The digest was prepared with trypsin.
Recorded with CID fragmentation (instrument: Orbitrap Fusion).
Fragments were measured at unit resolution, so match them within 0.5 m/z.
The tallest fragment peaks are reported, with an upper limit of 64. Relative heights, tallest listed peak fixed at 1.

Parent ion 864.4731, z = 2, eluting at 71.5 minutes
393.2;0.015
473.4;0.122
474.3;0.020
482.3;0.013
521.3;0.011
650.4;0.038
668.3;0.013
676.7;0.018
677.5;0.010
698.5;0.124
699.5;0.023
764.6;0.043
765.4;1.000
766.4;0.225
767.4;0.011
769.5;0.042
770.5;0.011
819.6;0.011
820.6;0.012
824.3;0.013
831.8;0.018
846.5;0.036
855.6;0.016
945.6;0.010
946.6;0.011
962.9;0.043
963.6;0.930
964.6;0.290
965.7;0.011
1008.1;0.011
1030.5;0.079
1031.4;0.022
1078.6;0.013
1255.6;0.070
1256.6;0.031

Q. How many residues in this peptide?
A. It has 11 residues.

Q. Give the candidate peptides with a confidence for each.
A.
#1 [+229.1629]-YQEDPPAPQPK[+229.1629] (confidence 0.99)

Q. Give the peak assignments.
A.
ion	m/z
y2 +PK[+229.1629]	473.4
y4 +PQ	698.5
y5 +A	769.5
y7 +PP	963.6
b2 +[+229.1629]-YQ	521.3
b3 +E	650.4
b4 +D	765.4
b7 +PPA	1030.5
b9 +PQ	1255.6
y2 13C	474.3
y4 13C	699.5
b4 13C	766.4
y5 13C	770.5
y7 13C	964.6
b7 13C	1031.4
b9 13C	1256.6

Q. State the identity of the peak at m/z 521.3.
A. Ion b2 is the peak at m/z 521.3: the first 2 residues (YQ), charge 1+.

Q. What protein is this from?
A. Tight junction protein 2 (TJP2, Q9UDY2), residues 479 to 489.

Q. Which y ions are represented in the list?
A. y2, y4, y5 and y7.

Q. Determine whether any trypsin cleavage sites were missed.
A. Missed sites: 0.